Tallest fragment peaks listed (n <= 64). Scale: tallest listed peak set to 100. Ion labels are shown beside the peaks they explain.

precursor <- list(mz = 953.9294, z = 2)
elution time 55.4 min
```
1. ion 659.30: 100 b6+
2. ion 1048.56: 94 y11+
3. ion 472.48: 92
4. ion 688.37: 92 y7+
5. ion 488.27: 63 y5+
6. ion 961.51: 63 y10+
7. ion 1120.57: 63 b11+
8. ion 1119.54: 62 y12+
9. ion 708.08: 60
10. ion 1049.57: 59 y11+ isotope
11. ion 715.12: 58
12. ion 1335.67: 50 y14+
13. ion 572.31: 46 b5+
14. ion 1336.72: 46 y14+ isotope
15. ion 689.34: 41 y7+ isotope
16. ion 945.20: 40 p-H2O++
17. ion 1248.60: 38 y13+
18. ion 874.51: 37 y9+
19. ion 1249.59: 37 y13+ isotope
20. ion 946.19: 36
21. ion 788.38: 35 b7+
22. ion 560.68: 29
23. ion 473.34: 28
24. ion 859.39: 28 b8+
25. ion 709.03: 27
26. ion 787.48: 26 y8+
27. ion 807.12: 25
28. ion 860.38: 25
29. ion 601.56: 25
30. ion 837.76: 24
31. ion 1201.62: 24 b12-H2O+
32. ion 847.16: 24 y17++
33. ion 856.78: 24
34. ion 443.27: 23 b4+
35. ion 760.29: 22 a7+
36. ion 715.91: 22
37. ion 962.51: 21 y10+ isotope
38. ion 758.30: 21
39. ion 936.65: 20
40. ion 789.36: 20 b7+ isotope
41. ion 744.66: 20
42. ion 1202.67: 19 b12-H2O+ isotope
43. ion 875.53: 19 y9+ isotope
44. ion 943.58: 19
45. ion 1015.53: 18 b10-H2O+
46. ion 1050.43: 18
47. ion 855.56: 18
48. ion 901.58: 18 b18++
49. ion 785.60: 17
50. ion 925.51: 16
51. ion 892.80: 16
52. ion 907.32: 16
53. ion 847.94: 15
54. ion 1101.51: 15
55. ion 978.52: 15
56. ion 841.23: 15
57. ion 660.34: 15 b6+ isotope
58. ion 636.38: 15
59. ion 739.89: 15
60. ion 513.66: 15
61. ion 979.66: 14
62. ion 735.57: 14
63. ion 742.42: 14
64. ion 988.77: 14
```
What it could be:
- VDVEESEASSSVSISHSAS (confidence 99%)
Mods: none
Formula: C76H123N21O36
Error: +0.2 ppm
Matched intensity: 60%
Cleavages seen: 12 of 18
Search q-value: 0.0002
From protein: Lamin-B1 (LMNB1, P20700)
Termini: one end was not made by the enzyme

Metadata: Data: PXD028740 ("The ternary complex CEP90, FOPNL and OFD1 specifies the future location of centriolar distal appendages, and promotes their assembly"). The sample was obtained from Homo sapiens. Experimental condition: strain: HEK293 Flp-In T-REx; material: centrosome-nucleus complexes; extract: streptavidin pull-down (BioID). Proteins were subjected to digestion with trypsin. MS/MS on Orbitrap Fusion, fragmentation by CID. The fragment scans are low resolution (about ±0.5 m/z).